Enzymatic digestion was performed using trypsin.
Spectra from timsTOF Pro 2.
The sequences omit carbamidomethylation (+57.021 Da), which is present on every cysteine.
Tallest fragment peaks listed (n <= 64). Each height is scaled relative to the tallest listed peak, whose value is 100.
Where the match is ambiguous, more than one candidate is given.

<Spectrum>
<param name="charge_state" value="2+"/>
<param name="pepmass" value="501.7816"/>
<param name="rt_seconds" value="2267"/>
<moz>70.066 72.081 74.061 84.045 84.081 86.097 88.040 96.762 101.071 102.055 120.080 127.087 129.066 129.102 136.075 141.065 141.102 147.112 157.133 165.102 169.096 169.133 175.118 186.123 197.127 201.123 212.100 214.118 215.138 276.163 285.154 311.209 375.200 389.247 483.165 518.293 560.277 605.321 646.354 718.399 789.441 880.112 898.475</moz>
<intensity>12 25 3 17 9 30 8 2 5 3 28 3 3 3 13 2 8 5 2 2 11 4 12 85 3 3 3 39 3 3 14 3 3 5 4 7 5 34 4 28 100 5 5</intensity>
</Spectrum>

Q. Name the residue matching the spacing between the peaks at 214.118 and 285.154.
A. The gap comes to 71.036. The residue that fits is alanine (A), residue mass 71.037.

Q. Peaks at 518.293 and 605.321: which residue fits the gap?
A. Measured gap 87.028 versus residue mass 87.032: a match to serine (S).

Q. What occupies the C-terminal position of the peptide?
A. That is arginine (R).

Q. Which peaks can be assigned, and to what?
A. 175.118 [y1 +R], 276.163 [y2 +T], 389.247 [y3 +L], 518.293 [y4 +E], 605.321 [y5 +S], 718.399 [y6 +I], 789.441 [y7 +A], 214.118 [b2 +NV], 285.154 [b3 +A], 186.123 [a2], 197.127 [int. LT-H2O], 201.123 [int. IS], 215.138 [int. LT], 72.081 [immonium V], 74.061 [immonium T], 84.045 [immonium E-H2O], 86.097 [immonium L/I], 102.055 [immonium E]

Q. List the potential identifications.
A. NVAISELTR
How sure: 99%

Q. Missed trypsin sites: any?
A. None.

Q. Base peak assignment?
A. The signal at m/z 789.441 is annotated y7: the last 7 residues (AISELTR), charge 1+.

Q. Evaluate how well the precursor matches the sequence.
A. The theoretical value, m/z 501.7826, yields a relative error of -1.9 ppm.

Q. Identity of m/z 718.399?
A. The ion at m/z 718.399 is y6, corresponding to the last 6 residues (ISELTR), charge 1+.